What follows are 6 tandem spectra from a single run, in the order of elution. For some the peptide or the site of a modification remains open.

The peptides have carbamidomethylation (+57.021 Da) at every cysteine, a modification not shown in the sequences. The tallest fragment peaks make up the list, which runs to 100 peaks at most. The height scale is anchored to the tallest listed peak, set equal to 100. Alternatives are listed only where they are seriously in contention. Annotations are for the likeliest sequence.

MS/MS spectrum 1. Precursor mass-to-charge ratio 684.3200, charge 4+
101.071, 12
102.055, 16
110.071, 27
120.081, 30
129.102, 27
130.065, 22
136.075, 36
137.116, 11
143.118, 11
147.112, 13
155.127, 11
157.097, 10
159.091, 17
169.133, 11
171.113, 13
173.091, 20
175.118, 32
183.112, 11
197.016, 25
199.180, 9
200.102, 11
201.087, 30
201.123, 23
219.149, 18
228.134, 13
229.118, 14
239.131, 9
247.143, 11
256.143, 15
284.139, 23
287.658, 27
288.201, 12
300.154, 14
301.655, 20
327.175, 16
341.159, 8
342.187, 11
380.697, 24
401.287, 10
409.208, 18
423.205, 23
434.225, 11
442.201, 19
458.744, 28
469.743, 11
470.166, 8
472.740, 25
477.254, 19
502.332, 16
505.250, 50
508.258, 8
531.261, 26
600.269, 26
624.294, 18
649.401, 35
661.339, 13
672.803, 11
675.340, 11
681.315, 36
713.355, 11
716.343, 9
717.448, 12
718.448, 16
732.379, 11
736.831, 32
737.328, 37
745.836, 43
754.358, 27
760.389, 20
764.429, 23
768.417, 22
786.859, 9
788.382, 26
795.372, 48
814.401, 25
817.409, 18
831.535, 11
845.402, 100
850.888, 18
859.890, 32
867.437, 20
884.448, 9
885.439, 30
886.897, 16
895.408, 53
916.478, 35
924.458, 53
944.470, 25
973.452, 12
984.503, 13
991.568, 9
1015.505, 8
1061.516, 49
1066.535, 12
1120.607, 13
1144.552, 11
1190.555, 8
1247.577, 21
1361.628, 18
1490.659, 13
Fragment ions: 175.118 (y(1) +R), 288.201 (y(2) +L), 401.287 (y(3) +I), 502.332 (y(4) +T), 649.401 (y(5) +F), 764.429 (y(6) +D), 924.458 (y(7) +C), 1061.516 (y(8) +H), 531.261 (y(8)²⁺), 1190.555 (y(9) +E), 1247.577 (y(10) +G), 624.294 (y(10)²⁺), 1361.628 (y(11) +N), 681.315 (y(11)²⁺), 1490.659 (y(12) +E), 745.836 (y(12)²⁺), 795.372 (y(13)²⁺ +V), 859.890 (y(14)²⁺ +E), 895.408 (y(15)²⁺ +A), 973.452 (y(17)²⁺ +GV), 342.187 (b(3) +GRQ), 505.250 (b(4) +Y), 301.655 (b(5)²⁺ +P), 788.382 (b(6) +W), 845.402 (b(7) +G), 423.205 (b(7)²⁺), 944.470 (b(8) +V), 472.740 (b(8)²⁺), 1015.505 (b(9) +A), 508.258 (b(9)²⁺), 1144.552 (b(10) +E), 672.803 (y(11)-NH3²⁺), 736.831 (y(12)-H2O²⁺), 737.328 (y(12)-NH3²⁺), 786.859 (y(13)-NH3²⁺), 850.888 (y(14)-H2O²⁺), 886.897 (y(15)-NH3²⁺), 477.254 (a(4)), 760.389 (a(6)), 817.409 (a(7)), 916.478 (a(8)), 129.102 (int(GV-CO)), 143.118 (int(VA-CO)), 157.097 (int(GV)), 171.113 (int(VA)), 173.091 (int(AE-CO)), 201.087 (int(AE)), 201.123 (int(EV-CO)), 228.134 (int(GVA)), 229.118 (int(EV)), 256.143 (int(PW-CO)), 284.139 (int(PW)), 300.154 (int(VAE)), 341.159 (int(PWG)), 101.071 (Q immonium), 102.055 (E immonium), 110.071 (H immonium), 120.081 (F immonium), 136.075 (Y immonium), 159.091 (W immonium)
Candidate peptides:
- GRQYPWGVAEVENGEHCDFTILR with an M+1 precursor (0.90)
Mods: only the fixed ones; Protein's organism: Homo sapiens; Measured neutral mass: 2733.251 Da (M+1 peak)

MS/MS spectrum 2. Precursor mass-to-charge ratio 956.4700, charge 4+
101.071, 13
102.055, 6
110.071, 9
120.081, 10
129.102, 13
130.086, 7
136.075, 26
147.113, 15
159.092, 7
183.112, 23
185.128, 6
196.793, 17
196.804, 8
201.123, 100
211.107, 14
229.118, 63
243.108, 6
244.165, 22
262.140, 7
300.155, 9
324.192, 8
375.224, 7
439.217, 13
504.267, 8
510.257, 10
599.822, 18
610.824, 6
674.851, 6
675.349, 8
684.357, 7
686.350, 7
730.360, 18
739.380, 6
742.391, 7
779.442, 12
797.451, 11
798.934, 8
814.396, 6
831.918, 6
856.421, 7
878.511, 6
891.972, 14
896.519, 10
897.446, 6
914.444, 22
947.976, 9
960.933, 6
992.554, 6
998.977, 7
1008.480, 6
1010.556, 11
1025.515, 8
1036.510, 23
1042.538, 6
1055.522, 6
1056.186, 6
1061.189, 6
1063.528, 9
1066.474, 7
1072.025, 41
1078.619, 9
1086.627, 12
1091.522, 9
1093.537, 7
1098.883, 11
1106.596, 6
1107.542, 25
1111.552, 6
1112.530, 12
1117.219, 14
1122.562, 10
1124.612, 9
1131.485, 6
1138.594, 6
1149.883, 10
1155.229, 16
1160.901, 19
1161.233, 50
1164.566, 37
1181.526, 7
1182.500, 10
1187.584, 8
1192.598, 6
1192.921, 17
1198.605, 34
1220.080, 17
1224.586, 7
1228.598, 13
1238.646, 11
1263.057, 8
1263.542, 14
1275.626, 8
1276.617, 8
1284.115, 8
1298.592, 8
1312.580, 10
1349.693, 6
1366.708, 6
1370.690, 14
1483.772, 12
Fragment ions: 147.113 (y(1) +K), 262.140 (y(2) +D), 375.224 (y(3) +L), 504.267 (y(4) +E), 730.360 (y(6) +PE), 914.444 (y(8) +PS), 1042.538 (y(9) +K), 599.822 (y(10)²⁺ +R), 1370.690 (y(12) +GD), 1483.772 (y(13) +L), 742.391 (y(13)²⁺), 798.934 (y(14)²⁺ +L), 891.972 (y(15)²⁺ +W), 1036.510 (y(17)²⁺ +CE), 1072.025 (y(18)²⁺ +A), 1107.542 (y(19)²⁺ +A), 1164.566 (y(20)²⁺ +N), 1228.598 (y(21)²⁺ +Q), 1161.233 (y(30)³⁺), 229.118 (b(2) +EV), 797.451 (b(7)), 896.519 (b(8) +V), 1010.556 (b(9) +N), 1124.612 (b(10) +N), 1238.646 (b(11) +N), 129.102 (y(1)-H2O), 130.086 (y(1)-NH3), 1025.515 (y(9)-NH3), 947.976 (y(16)-NH3²⁺), 1220.080 (y(21)-NH3²⁺), 1284.115 (y(22)-H2O²⁺), 211.107 (b(2)-H2O), 324.192 (b(3)-H2O), 439.217 (b(4)-H2O), 510.257 (b(5)-H2O), 779.442 (b(7)-H2O), 878.511 (b(8)-H2O), 992.554 (b(9)-H2O), 1106.596 (b(10)-H2O), 610.824 (b(11)-H2O²⁺), 675.349 (b(12)-H2O²⁺), 831.918 (b(15)-H2O²⁺), 102.055 (a(1)), 201.123 (a(2)), 185.128 (int(AL)), 243.108 (int(QN)), 300.155 (int(IDA)), 101.071 (Q immonium), 159.092 (W immonium)
Candidate peptides:
- EVIDALRVNNNQ(deam)QNAACEWLLGDRKPSPEELDK (0.45)
- EVIDALRVNNNQQNAACEWLLGDRKPSPEELDK with an M+1 precursor (0.30)
- EVIDALRVNNNQQ(deam)NAACEWLLGDRKPSPEELDK (0.15)
- EVIDALRVNNN(deam)QQNAACEWLLGDRKPSPEELDK (0.05)
Protein's organism: Homo sapiens; Measured neutral mass: 3821.851 Da

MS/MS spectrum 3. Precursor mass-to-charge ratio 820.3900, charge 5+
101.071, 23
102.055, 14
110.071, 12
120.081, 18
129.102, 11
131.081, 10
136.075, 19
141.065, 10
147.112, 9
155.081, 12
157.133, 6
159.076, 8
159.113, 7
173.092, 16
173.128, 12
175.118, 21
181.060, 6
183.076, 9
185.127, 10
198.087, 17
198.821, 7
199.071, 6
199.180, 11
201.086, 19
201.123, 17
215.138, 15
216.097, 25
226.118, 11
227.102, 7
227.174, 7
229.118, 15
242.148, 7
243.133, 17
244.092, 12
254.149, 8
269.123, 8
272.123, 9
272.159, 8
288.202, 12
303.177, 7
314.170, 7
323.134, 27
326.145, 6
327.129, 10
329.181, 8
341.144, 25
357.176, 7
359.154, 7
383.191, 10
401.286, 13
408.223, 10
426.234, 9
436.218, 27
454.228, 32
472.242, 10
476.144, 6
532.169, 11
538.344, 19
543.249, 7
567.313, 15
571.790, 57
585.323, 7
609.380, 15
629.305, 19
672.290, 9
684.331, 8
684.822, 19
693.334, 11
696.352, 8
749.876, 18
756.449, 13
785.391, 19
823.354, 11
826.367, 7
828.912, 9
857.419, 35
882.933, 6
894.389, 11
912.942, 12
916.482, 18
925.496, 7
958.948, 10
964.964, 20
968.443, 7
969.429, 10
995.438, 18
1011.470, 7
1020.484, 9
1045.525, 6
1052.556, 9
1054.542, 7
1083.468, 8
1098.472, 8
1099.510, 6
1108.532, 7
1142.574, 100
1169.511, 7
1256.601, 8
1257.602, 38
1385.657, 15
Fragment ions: 175.118 (y(1) +R), 288.202 (y(2) +L), 401.286 (y(3) +L), 538.344 (y(4) +H), 609.380 (y(5) +A), 756.449 (y(6) +F), 916.482 (y(7) +C), 1045.525 (y(8) +E), 1142.574 (y(9) +P), 571.790 (y(9)²⁺), 1257.602 (y(10) +D), 629.305 (y(10)²⁺), 1385.657 (y(11) +Q), 693.334 (y(11)²⁺), 749.876 (y(12)²⁺ +L), 828.912 (y(14)²⁺ +SA), 857.419 (y(15)²⁺ +G), 964.964 (y(17)²⁺ +SQ), 201.086 (b(2) +EA), 272.123 (b(3) +A), 359.154 (b(4) +S), 472.242 (b(5) +L), 585.323 (b(6) +L), 1256.601 (b(12)), 684.331 (y(11)-H2O²⁺), 684.822 (y(11)-NH3²⁺), 912.942 (y(16)-NH3²⁺), 1020.484 (y(18)-NH3²⁺), 1099.510 (y(20)-NH3²⁺), 183.076 (b(2)-H2O), 341.144 (b(4)-H2O), 454.228 (b(5)-H2O), 567.313 (b(6)-H2O), 696.352 (b(7)-H2O), 102.055 (a(1)), 173.092 (a(2)), 131.081 (int(AS-CO)), 141.065 (int(AS-H2O)), 155.081 (int(PG)), 157.133 (int(AL-CO)), 159.076 (int(AS)), 173.128 (int(SL-CO)), 185.127 (int(AL)), 198.087 (int(QS-H2O)), 199.180 (int(LL-CO)), 201.123 (int(SL)), 215.138 (int(LE-CO)), 216.097 (int(QS)), 227.102 (int(PE)), 227.174 (int(LL)), 242.148 (int(LQ)), 243.133 (int(LE)), 244.092 (int(QD)), 254.149 (int(ASL-H2O)), 272.159 (int(ASL)), 314.170 (int(LEA)), 329.181 (int(GSAL)), 357.176 (int(LQD)), 101.071 (Q immonium), 110.071 (H immonium), 120.081 (F immonium)
Candidate peptides:
- EAASLLEAGEERPGEQSQGTQSQGSALQDPECFAHLLR with an M+1 precursor (0.85)
Mods: only the fixed ones; Protein's organism: Homo sapiens; Measured neutral mass: 4096.914 Da (M+1 peak)

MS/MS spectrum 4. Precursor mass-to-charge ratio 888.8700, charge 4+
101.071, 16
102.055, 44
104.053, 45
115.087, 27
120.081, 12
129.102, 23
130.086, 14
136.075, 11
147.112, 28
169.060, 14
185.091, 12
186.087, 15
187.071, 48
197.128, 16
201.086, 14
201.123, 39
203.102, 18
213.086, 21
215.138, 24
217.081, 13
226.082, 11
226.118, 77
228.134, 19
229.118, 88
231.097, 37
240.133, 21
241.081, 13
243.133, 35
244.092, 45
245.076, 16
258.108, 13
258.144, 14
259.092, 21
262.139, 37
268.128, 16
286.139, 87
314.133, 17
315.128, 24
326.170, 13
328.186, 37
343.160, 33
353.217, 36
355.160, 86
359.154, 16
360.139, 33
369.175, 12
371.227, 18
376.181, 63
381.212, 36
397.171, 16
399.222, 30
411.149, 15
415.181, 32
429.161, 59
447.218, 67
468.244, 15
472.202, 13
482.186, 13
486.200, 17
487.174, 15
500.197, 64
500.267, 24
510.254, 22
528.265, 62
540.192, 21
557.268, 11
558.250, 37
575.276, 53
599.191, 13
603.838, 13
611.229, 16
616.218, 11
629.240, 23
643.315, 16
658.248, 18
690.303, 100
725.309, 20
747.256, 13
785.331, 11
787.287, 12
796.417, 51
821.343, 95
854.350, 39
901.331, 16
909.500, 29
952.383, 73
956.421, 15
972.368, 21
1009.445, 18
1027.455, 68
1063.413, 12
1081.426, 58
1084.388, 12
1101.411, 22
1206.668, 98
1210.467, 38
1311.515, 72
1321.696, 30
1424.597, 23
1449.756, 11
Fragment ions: 147.112 (y(1) +K), 262.139 (y(2) +D), 376.181 (y(3) +N), 447.218 (y(4) +A), 575.276 (y(5) +Q), 690.303 (y(6) +D), 821.343 (y(7) +M), 952.383 (y(8) +M), 1081.426 (y(9) +E), 1210.467 (y(10) +E), 1311.515 (y(11) +T), 1424.597 (y(12) +I), 187.071 (b(2) +EG), 286.139 (b(3) +V), 399.222 (b(4) +I), 528.265 (b(5) +E), 956.421 (b(9)), 1027.455 (b(10) +A), 129.102 (y(1)-H2O), 130.086 (y(1)-NH3), 359.154 (y(3)-NH3), 557.268 (y(5)-H2O), 558.250 (y(5)-NH3), 1063.413 (y(9)-H2O), 169.060 (b(2)-H2O), 268.128 (b(3)-H2O), 381.212 (b(4)-H2O), 510.254 (b(5)-H2O), 1009.445 (b(10)-H2O), 102.055 (a(1)), 258.144 (a(3)), 371.227 (a(4)), 500.267 (a(5)), 185.091 (int(PD-CO)), 186.087 (int(NA)), 197.128 (int(IT-H2O)), 201.086 (int(AE)), 203.102 (int(TE-CO)), 213.086 (int(PD)), 215.138 (int(IT)), 217.081 (int(DT)), 226.082 (int(EN-H2O)), 226.118 (int(PQ)), 231.097 (int(TE)), 241.081 (int(EE-H2O)), 243.133 (int(IE)), 244.092 (int(EN)), 245.076 (int(DE)), 258.108 (int(QE)), 259.092 (int(EE)), 314.133 (int(PDT)), 315.128 (int(ENA)), 355.160 (int(PQE)), 360.139 (int(TEE)), 429.161 (int(PDTD)), 486.200 (int(PQEM)), 500.197 (int(PDTDA)), 658.248 (int(PQEMGD)), 101.071 (Q immonium), 104.053 (M immonium)
Candidate peptides:
- EGVIEPDTDAPQEMGDENAEITEEMMDQANDK with an M+1 precursor (0.90)
Mods: none; Protein's organism: Homo sapiens; Measured neutral mass: 3551.451 Da (M+1 peak)

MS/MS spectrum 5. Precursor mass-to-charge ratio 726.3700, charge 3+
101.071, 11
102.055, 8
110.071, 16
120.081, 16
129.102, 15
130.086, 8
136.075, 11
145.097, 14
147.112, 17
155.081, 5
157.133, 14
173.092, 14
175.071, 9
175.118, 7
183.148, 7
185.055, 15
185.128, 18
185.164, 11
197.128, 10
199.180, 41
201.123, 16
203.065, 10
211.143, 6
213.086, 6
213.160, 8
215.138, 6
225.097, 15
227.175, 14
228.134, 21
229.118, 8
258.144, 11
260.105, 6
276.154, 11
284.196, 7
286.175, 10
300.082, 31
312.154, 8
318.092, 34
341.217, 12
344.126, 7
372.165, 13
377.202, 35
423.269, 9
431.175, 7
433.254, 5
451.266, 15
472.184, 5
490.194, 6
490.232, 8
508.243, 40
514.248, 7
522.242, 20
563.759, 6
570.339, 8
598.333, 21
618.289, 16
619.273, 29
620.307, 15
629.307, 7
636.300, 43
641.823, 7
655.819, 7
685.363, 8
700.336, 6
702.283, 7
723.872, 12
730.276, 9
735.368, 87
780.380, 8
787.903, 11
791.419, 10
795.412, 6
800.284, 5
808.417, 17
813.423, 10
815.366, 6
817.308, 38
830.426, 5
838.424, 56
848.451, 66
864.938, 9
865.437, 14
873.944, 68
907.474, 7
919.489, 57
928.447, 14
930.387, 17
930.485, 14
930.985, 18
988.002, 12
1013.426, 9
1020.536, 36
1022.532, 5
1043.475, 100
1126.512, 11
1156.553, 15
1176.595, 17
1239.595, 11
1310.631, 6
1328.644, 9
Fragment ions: 147.112 (y(1) +K), 276.154 (y(2) +E), 377.202 (y(3) +T), 508.243 (y(4) +M), 636.300 (y(5) +Q), 735.368 (y(6) +V), 848.451 (y(7) +L), 919.489 (y(8) +A), 1020.536 (y(9) +T), 227.175 (b(2) +II), 451.266 (b(4) +SH), 598.333 (b(5) +F), 685.363 (b(6) +S), 813.423 (b(7) +Q), 928.447 (b(8) +D), 1043.475 (b(9) +D), 522.242 (b(9)²⁺), 1156.553 (b(10) +L), 629.307 (b(11)²⁺ +T), 1328.644 (b(12) +A), 129.102 (y(1)-H2O), 130.086 (y(1)-NH3), 258.144 (y(2)-H2O), 490.232 (y(4)-H2O), 618.289 (y(5)-H2O), 619.273 (y(5)-NH3), 433.254 (b(4)-H2O), 795.412 (b(7)-H2O), 1239.595 (b(11)-H2O), 620.307 (b(11)-H2O²⁺), 1310.631 (b(12)-H2O), 655.819 (b(12)-H2O²⁺), 199.180 (a(2)), 423.269 (a(4)), 570.339 (a(5)), 145.097 (int(TA-CO)), 155.081 (int(TA-H2O)), 157.133 (int(AL-CO)), 173.092 (int(TA)), 185.128 (int(AL)), 185.164 (int(LV-CO)), 197.128 (int(LT-H2O)), 201.123 (int(IS)), 213.160 (int(LV)), 215.138 (int(LT)), 225.097 (int(SH)), 228.134 (int(VQ)), 229.118 (int(DL)), 260.105 (int(QM)), 284.196 (int(ALV)), 286.175 (int(LTA)), 341.217 (int(LVQ)), 372.165 (int(SHF)), 490.194 (int(QMTE)), 101.071 (Q immonium), 102.055 (E immonium), 110.071 (H immonium), 120.081 (F immonium)
Candidate peptides:
- IISHFSQDDLTALVQMTEK with an M+1 precursor (0.90)
Mods: none; Protein's organism: Homo sapiens; Measured neutral mass: 2176.088 Da (M+1 peak)
Likely interfering peptide: DSDLATQNRPLWQCFLGR (3+, m/z 726.35): 175.118 (y(1)), 203.065 (b(2)), 318.092 (b(3)), 431.175 (b(4)), 780.380 (y(6)), 1176.595 (y(9))

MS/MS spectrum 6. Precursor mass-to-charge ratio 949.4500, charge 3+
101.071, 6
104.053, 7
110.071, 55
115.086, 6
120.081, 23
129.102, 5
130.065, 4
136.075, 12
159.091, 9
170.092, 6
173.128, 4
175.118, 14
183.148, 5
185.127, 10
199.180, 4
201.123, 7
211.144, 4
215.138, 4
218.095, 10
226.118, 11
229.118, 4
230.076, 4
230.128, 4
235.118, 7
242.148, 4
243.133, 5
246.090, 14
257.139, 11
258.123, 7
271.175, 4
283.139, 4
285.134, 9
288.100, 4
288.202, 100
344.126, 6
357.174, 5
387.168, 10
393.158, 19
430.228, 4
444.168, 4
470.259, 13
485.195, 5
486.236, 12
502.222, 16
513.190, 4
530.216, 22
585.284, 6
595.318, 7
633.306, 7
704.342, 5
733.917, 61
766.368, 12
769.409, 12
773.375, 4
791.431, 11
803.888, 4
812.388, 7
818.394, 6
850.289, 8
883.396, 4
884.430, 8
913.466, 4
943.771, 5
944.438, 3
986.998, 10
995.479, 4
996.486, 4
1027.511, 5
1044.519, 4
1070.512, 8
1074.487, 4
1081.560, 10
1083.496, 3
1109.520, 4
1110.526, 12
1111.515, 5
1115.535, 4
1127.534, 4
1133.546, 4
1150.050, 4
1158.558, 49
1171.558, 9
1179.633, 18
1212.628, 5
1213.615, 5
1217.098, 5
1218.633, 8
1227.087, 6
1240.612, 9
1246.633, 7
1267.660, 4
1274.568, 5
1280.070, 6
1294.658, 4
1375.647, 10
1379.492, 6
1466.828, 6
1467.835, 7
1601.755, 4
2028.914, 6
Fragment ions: 175.118 (y(1) +R), 288.202 (y(2) +L), 1466.828 (y(12)), 733.917 (y(12)²⁺), 791.431 (y(13)²⁺ +D), 913.466 (y(15)²⁺ +ED), 986.998 (y(16)²⁺ +F), 1044.519 (y(17)²⁺ +D), 1158.558 (y(19)²⁺ +PM), 1227.087 (y(20)²⁺ +H), 818.394 (y(20)³⁺), 246.090 (b(2) +NM), 393.158 (b(3) +F), 530.216 (b(4) +H), 1379.492 (b(11)), 271.175 (y(2)-NH3), 258.123 (y(4)-NH3²⁺), 1027.511 (y(8)-NH3), 1150.050 (y(19)-NH3²⁺), 513.190 (b(4)-NH3), 218.095 (a(2)), 502.222 (a(4)), 183.148 (int(PL-CO)), 201.123 (int(DL-CO)), 211.144 (int(PL)), 215.138 (int(EI-CO)), 229.118 (int(DL)), 235.118 (int(HP)), 243.133 (int(EI)), 257.139 (int(FH-CO)), 285.134 (int(FH)), 344.126 (int(PMD)), 357.174 (int(LNE)), 470.259 (int(LNEI)), 104.053 (M immonium), 110.071 (H immonium), 120.081 (F immonium), 1467.835 (y(12) isotope)
Candidate peptides:
- NMFHPMDFEDDPLVLNEIREDLR with an M+1 precursor (0.90)
Mods: none; Protein's organism: Homo sapiens; Measured neutral mass: 2845.328 Da (M+1 peak)

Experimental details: Origin (species): Homo sapiens. Cleavage enzyme: trypsin. Fragmentation was done with HCD.